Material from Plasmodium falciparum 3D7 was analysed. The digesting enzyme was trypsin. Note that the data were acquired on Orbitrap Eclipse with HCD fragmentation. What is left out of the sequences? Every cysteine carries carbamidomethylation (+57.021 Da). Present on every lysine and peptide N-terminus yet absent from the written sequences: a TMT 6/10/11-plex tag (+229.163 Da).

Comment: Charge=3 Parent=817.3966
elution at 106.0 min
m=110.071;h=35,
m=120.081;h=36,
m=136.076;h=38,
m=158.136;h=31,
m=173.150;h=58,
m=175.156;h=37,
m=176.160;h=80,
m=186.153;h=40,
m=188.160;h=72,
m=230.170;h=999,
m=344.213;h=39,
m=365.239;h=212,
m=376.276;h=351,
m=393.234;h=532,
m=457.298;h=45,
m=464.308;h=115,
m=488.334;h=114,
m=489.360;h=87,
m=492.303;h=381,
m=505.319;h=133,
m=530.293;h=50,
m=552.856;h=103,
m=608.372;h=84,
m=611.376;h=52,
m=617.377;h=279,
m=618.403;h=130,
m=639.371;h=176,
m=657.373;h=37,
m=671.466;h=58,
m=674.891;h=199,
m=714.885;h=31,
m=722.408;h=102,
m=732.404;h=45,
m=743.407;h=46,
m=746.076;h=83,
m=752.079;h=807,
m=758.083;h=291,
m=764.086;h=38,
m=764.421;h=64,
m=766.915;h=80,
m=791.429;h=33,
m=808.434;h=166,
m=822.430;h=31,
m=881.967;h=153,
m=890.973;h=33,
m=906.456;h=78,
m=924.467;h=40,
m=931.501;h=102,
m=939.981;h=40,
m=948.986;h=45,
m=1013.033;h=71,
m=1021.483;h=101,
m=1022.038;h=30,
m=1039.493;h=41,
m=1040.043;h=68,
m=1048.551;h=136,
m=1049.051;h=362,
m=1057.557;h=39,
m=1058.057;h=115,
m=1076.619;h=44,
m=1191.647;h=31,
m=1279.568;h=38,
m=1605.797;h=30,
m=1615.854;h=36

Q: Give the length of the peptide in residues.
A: 13 residues.

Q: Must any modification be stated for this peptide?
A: Yes, it is modified: phosphorylation on T4 and phosphorylation on S5.

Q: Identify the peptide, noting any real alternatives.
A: YVFT(ph)S(ph)DDEEKLEK (confidence 99%)

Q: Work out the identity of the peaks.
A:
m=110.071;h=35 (?),
m=120.081;h=36 (immonium F),
m=136.076;h=38 (immonium Y),
m=158.136;h=31 (?),
m=173.150;h=58 (?),
m=175.156;h=37 (?),
m=176.160;h=80 (?),
m=186.153;h=40 (?),
m=188.160;h=72 (?),
m=230.170;h=999 (whole tag),
m=344.213;h=39 (?),
m=365.239;h=212 (a1),
m=376.276;h=351 (y1),
m=393.234;h=532 (b1),
m=457.298;h=45 (?),
m=464.308;h=115 (a2),
m=488.334;h=114 (y4++),
m=489.360;h=87 (?),
m=492.303;h=381 (b2),
m=505.319;h=133 (y2),
m=530.293;h=50 (?),
m=552.856;h=103 (y5++),
m=608.372;h=84 (y6-H2O++),
m=611.376;h=52 (a3),
m=617.377;h=279 (y6++),
m=618.403;h=130 (y3),
m=639.371;h=176 (b3),
m=657.373;h=37 (?),
m=671.466;h=58 (?),
m=674.891;h=199 (y7++),
m=714.885;h=31 (?),
m=722.408;h=102 (b4-H3PO4),
m=732.404;h=45 (y8++),
m=743.407;h=46 (?),
m=746.076;h=83 (?),
m=752.079;h=807 (?),
m=758.083;h=291 (?),
m=764.086;h=38 (?),
m=764.421;h=64 (?),
m=766.915;h=80 (y9-H3PO4++),
m=791.429;h=33 (?),
m=808.434;h=166 (?),
m=822.430;h=31 (?),
m=881.967;h=153 (?),
m=890.973;h=33 (?),
m=906.456;h=78 (?),
m=924.467;h=40 (?),
m=931.501;h=102 (?),
m=939.981;h=40 (?),
m=948.986;h=45 (?),
m=1013.033;h=71 (?),
m=1021.483;h=101 (?),
m=1022.038;h=30 (?),
m=1039.493;h=41 (?),
m=1040.043;h=68 (?),
m=1048.551;h=136 (?),
m=1049.051;h=362 (?),
m=1057.557;h=39 (?),
m=1058.057;h=115 (?),
m=1076.619;h=44 (?),
m=1191.647;h=31 (?),
m=1279.568;h=38 (?),
m=1605.797;h=30 (?),
m=1615.854;h=36 (?)

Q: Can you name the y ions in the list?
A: y1, y2, y3, y4, y5, y6, y7 and y8.

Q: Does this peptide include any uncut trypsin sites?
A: 1 (after K10).

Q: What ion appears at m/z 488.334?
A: The peak at m/z 488.334 belongs to y4++, i.e. the last 4 residues (KLEK), charge 2+.